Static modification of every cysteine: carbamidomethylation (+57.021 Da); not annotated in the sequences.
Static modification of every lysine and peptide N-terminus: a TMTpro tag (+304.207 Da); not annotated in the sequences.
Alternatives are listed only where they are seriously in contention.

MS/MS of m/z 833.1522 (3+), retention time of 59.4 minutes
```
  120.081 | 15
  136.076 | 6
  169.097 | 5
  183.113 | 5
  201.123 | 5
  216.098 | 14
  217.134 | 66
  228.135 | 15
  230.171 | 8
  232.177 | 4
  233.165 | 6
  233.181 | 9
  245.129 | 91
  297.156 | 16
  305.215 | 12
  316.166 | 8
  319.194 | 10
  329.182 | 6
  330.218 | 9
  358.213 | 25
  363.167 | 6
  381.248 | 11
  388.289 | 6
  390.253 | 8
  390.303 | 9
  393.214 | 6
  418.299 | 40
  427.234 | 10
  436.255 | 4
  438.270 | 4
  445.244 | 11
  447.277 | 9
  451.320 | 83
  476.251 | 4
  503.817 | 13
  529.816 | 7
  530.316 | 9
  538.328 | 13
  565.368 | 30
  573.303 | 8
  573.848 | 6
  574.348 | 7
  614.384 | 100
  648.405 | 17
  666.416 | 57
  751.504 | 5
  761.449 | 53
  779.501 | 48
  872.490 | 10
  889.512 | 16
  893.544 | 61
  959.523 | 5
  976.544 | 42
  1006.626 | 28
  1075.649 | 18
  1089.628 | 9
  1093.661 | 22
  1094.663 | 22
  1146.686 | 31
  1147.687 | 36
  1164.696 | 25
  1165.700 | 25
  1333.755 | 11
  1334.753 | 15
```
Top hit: IFTLNLSAPFISQFYK (0.99)
Molecular formula: C109[13C]14H187N21[15N]4O29 | Calculated monoisotopic mass: 2496.4278 Da | Error: +2.8 ppm | Intensity explained: 86% | Protein: Adenosine kinase (ADK, P55263) | Protein's organism: Homo sapiens | Order taken from the database: P9-F10
Annotation: 120.081 is imm. F | 136.076 is imm. Y | 169.097 is internal AP | 183.113 is internal LS-H2O | 201.123 is internal LS | 216.098 is internal SQ | 217.134 is internal PF-CO | 228.135 is internal LN | 245.129 is internal PF | 305.215 is cleaved tag | 316.166 is internal APF | 329.182 is internal TLN | 358.213 is internal PFI | 363.167 is internal SQF | 390.303 is a(1) | 418.299 is b(1) | 445.244 is internal PFIS | 451.320 is y(1) | 476.251 is internal FTLN | 565.368 is b(2) | 573.303 is internal PFISQ | 614.384 is y(2) | 648.405 is b(3)-H2O | 666.416 is b(3) | 751.504 is a(4) | 761.449 is y(3) | 779.501 is b(4) | 872.490 is y(4)-NH3 | 889.512 is y(4) | 893.544 is b(5) | 959.523 is y(5)-NH3 | 976.544 is y(5) | 1006.626 is b(6) | 1075.649 is b(7)-H2O | 1089.628 is y(6) | 1093.661 is b(7) | 1094.663 is b(7)+i | 1146.686 is b(8)-H2O | 1147.687 is b(8)-H2O+i | 1164.696 is b(8) | 1165.700 is b(8)+i | 1333.755 is y(8) | 1334.753 is y(8)+i

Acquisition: Sampled organism(s): Homo sapiens. Conditions of this sample: material: cells; health: childhood B cell precursor acute lymphoblastic leukemia; extract: soluble protein after heat treatment; fraction: 56. The protein sample was treated with trypsin for digestion. MS instrument: Q Exactive HF | fragmentation: HCD.